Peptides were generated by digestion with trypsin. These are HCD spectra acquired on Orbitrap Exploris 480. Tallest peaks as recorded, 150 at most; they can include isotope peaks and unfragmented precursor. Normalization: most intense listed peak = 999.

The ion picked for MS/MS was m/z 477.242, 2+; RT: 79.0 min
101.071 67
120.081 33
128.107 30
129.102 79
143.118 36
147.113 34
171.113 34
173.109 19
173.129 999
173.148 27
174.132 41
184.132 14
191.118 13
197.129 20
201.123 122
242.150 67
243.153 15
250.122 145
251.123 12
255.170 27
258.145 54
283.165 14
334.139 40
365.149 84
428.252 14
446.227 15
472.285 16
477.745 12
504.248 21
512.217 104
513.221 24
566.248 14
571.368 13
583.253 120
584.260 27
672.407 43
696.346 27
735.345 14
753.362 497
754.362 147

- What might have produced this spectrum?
  TVGLAFDCK (almost certain, 99%)

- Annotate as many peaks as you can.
  immonium F at 120.081, y(1)-H2O at 129.102, int GL-CO at 143.118, y(1) at 147.113, int GL at 171.113, a(2) at 173.129, a(2) isotope at 174.132, b(2) at 201.123, int GLA at 242.150, int GLA isotope at 243.153, y(2) at 250.122, y(2) isotope at 251.123, b(3) at 258.145, int AFD at 334.139, y(3) at 365.149, y(4) at 512.217, y(4) isotope at 513.221, y(5) at 583.253, y(5) isotope at 584.260, y(6) at 696.346, y(7)-H2O at 735.345, y(7) at 753.362, y(7) isotope at 754.362